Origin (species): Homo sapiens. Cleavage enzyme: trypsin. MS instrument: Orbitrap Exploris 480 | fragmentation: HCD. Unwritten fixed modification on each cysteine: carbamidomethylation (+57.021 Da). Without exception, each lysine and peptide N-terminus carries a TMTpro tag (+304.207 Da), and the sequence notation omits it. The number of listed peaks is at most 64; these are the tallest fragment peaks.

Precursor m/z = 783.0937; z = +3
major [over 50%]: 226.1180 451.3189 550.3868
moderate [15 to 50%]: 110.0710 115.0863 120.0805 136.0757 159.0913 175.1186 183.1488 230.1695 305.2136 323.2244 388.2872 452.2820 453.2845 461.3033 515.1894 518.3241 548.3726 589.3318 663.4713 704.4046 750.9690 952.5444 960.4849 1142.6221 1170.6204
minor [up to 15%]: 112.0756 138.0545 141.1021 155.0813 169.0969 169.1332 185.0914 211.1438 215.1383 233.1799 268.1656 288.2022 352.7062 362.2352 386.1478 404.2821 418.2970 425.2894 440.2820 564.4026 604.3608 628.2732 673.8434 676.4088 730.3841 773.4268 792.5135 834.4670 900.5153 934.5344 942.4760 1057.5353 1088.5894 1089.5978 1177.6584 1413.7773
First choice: no confident match
Observed mass: 2346.259 Da